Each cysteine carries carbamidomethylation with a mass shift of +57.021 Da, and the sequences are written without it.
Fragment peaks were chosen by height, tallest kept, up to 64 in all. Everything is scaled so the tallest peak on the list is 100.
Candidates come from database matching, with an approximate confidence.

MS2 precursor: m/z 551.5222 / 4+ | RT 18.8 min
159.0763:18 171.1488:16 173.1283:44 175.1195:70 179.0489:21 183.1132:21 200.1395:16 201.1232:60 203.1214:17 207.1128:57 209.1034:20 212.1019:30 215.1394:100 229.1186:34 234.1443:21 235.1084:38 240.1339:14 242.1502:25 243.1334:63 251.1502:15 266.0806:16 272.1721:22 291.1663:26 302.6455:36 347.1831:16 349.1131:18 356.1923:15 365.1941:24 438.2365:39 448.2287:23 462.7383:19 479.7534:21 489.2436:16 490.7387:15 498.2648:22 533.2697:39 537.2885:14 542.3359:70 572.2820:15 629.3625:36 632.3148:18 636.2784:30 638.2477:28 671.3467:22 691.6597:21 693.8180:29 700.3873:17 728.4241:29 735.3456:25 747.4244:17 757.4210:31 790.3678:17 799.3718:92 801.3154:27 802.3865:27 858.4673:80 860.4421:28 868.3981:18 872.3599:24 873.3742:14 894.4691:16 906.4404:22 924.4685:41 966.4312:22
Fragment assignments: 234.1443 y2, 291.1663 y3, 438.2365 y4, 632.3148 y6, 693.8180 y13²⁺, 799.3718 y15²⁺, 242.1502 b2, 356.1923 b3, 790.3678 y15-H2O²⁺
Possible sequences:
- LQNLHPNPSRDSPDGHFGSK (highly likely)
PTMs: none
Elemental formula: C94H143N31O31
Theoretical neutral mass: 2202.0566 Da
Precursor error: +1.4 ppm
Explained intensity: 15%
Bond coverage: 8 of 19
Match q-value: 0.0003
Neutral mass: 2202.060 Da
Order not shown by the fragments: L1-Q2, L4-H5, P6-N7, P8-D14, G15-H16, S19-K20

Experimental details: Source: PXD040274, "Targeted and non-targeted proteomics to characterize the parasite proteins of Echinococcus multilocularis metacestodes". The sample comes from Echinococcus multilocularis. Sample conditions: material: metacestode vesicle tissue; method: nanoLC C18, Q Exactive, data-dependent label-free. The peptides come from proteins digested with trypsin. Method used for fragmentation: HCD.